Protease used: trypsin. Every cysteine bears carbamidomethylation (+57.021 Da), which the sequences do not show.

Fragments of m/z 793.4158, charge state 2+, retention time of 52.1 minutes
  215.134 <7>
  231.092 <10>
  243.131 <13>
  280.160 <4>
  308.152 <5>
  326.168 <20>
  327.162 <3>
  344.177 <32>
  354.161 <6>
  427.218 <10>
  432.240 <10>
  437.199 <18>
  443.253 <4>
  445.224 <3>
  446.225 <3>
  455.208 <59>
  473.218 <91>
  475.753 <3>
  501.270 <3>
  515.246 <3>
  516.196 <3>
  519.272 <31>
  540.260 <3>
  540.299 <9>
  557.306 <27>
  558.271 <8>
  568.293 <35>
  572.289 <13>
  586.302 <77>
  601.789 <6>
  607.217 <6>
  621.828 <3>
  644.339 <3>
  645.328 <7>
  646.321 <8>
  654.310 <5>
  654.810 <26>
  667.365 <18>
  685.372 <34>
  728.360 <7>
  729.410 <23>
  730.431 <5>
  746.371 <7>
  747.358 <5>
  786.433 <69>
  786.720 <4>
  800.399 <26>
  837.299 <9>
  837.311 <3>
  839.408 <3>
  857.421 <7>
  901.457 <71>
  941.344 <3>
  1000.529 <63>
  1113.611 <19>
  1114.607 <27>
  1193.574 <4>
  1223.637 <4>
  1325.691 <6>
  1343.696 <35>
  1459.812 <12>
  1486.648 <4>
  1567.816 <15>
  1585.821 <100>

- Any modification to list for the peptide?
  No, none to report.

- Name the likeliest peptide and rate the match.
  EITEIVDGPISGEVK
Reliability: high, 99%

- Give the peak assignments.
  1585.821 is parent, 473.218 is b(4), 586.302 is b(5), 901.457 is y(9), 786.433 is y(8), 1000.529 is y(10), 455.208 is b(4)-18, 568.293 is b(5)-18, 1343.696 is y(13), 685.372 is b(6), 344.177 is b(3), 519.272 is y(5), 557.306 is y(11)(2+), 800.399 is b(7), 729.410 is y(7), 326.168 is b(3)-18, 1113.611 is y(11), 667.365 is b(6)-18, 243.131 is b(2), 432.240 is y(4), 857.421 is b(8), 215.134 is a(2), 1325.691 is y(13)-18, 1193.574 is b(12)-18, 501.270 is y(5)-18, 445.224 is a(4), 621.828 is y(12)(2+), 839.408 is b(8)-18

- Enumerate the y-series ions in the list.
  y4, y5, y7, y8, y9, y10, y11, y12 and y13.

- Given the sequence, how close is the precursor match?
  The m/z should be 793.4196 in theory, so the error is -4.8 ppm.